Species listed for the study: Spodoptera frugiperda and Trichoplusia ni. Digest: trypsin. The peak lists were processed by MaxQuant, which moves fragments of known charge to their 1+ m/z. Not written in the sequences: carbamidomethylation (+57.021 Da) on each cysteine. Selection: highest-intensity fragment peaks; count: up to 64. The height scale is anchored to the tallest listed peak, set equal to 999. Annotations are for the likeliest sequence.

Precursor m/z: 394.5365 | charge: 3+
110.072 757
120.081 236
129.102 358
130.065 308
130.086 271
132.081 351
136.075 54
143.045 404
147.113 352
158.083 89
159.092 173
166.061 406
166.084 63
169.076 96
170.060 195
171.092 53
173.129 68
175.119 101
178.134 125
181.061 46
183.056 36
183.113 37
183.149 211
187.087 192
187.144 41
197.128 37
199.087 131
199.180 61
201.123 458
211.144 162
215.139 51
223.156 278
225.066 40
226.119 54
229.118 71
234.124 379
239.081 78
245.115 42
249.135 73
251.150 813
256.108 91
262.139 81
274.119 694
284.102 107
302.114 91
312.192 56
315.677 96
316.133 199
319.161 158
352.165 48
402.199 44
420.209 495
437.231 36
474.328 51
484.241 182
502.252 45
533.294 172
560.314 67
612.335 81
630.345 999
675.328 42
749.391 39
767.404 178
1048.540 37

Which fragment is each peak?
147.113 (y(1) +K), 262.139 (y(2) +D), 319.161 (y(3) +G), 420.209 (y(4) +T), 533.294 (y(5) +L), 630.345 (y(6) +P), 315.677 (y(6)^2), 767.404 (y(7) +H), 302.114 (b(2) +DW), 129.102 (y(1)-H2O), 130.086 (y(1)-NH3), 245.115 (y(2)-NH3), 402.199 (y(4)-H2O), 612.335 (y(6)-H2O), 749.391 (y(7)-H2O), 284.102 (b(2)-H2O), 274.119 (a(2)), 183.149 (int(PL-CO)), 187.144 (int(LT-CO)), 197.128 (int(LT-H2O)), 211.144 (int(PL)), 215.139 (int(LT)), 223.156 (int(LH-CO)), 251.150 (int(LH)), 312.192 (int(PLT)), 437.231 (int(WLH)), 484.241 (int(PLTGD)), 110.072 (immonium H), 159.092 (immonium W)

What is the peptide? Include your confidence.
  DWLHPLTGDK (99%)

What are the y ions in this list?
y1, y2, y3, y4, y5, y6 and y7.

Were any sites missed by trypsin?
It has none.